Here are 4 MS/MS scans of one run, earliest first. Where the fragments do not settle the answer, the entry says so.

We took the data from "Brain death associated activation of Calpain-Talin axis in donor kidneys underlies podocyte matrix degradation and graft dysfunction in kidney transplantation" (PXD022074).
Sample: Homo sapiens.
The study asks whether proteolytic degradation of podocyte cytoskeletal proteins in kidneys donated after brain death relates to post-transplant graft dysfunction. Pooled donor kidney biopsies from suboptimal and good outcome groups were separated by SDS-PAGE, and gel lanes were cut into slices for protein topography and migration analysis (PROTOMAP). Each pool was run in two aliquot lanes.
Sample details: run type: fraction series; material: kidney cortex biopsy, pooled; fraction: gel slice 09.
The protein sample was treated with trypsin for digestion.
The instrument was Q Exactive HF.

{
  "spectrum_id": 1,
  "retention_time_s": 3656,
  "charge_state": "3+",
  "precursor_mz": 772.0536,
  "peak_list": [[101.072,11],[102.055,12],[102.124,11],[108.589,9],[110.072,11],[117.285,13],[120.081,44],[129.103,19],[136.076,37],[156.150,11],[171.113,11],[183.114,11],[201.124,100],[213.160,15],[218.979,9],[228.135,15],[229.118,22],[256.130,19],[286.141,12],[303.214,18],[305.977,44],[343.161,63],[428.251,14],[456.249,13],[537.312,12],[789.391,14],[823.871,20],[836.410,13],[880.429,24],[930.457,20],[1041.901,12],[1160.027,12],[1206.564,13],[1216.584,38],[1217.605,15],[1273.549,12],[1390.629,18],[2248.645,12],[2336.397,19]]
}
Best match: DLGGIVLANAC(+71.04)GPC(+57.02)IGQWDRK - 75%; alternatively anything else - 25%
Peak labels: [(303.214, "y2"), (789.391, "y6"), (1216.584, "y10"), (1390.629, "y11"), (823.871, "y14²⁺"), (880.429, "y15²⁺"), (229.118, "b2"), (286.141, "b3"), (343.161, "b4"), (456.249, "b5"), (129.103, "y1-H2O"), (537.312, "b6-H2O"), (201.124, "a2"), (428.251, "a5"), (171.113, "internal-LG"), (213.160, "internal-IV"), (228.135, "internal-LGG"), (101.072, "Q immonium")]

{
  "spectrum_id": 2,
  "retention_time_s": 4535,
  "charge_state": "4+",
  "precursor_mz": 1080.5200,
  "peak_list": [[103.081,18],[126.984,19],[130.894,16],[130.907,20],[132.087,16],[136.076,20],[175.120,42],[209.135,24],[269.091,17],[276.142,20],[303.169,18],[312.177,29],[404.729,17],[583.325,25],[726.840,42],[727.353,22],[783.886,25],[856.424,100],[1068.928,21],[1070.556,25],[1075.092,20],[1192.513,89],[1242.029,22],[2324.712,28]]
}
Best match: ITDEEATKSSYLNIVGLVGSIDN(+0.98)DFC(+57.02)GTDMTIGTDSALHR picked at isotope +2 - 50%; alternatively ITDEEATKSSYLNIVGLVGSIDNDFC(+57.02)GTDMTIGTDSALHR picked at isotope +3 - 10%; alternatively anything else - 40%
Peak labels under the best match: [(175.120, "y1"), (312.177, "y2"), (583.325, "y5"), (856.424, "y8"), (1070.556, "y10"), (1192.513, "y22²⁺"), (1242.029, "y23²⁺"), (726.840, "b13²⁺"), (136.076, "Y immonium")]

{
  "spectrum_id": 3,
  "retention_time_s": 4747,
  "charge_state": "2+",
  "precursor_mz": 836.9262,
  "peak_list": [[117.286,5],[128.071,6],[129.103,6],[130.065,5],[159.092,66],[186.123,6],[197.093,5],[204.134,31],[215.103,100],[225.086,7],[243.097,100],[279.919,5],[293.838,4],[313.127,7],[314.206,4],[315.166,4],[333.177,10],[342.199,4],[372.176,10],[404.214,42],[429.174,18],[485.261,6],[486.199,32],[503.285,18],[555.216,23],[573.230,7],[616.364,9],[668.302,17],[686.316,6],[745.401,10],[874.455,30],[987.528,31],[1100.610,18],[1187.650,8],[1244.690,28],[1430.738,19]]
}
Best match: (+26.02)-SEWGSLLEELVAEGK - 85%; alternatively anything else - 15%
Peak labels: [(204.134, "y2"), (333.177, "y3"), (404.214, "y4"), (503.285, "y5"), (616.364, "y6"), (745.401, "y7"), (874.455, "y8"), (987.528, "y9"), (1100.610, "y10"), (1187.650, "y11"), (1244.690, "y12"), (1430.738, "y13"), (243.097, "b2"), (429.174, "b3"), (486.199, "b4"), (573.230, "b5"), (686.316, "b6"), (129.103, "y1-H2O"), (186.123, "y2-H2O"), (315.166, "y3-H2O"), (485.261, "y9-H2O²⁺"), (225.086, "b2-H2O"), (555.216, "b5-H2O"), (668.302, "b6-H2O"), (215.103, "a2"), (314.206, "internal-SLL"), (372.176, "internal-LEE"), (159.092, "W immonium")]

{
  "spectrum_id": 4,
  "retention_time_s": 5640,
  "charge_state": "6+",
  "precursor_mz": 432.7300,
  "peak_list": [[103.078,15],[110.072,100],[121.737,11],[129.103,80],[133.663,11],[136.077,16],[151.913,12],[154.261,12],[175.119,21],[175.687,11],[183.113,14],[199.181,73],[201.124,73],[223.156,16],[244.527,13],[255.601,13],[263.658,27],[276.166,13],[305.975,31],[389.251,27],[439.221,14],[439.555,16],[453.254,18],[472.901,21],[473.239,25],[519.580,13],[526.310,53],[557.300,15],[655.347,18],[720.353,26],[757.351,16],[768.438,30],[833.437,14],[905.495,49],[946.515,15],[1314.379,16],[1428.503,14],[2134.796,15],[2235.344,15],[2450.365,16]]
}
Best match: ILAKYEIDLDTSDHAHLEHITR picked at isotope +1 - 98%
Peak labels: [(175.119, "y1"), (276.166, "y2"), (389.251, "y3"), (526.310, "y4"), (263.658, "y4²⁺"), (655.347, "y5"), (768.438, "y6"), (905.495, "y7"), (453.254, "y7²⁺"), (557.300, "y9²⁺"), (439.221, "y11³⁺"), (472.901, "y12³⁺"), (946.515, "b8"), (757.351, "y13-H2O²⁺"), (199.181, "a2"), (110.072, "H immonium"), (136.077, "Y immonium"), (439.555, "y11³⁺+i"), (473.239, "y12³⁺+i")]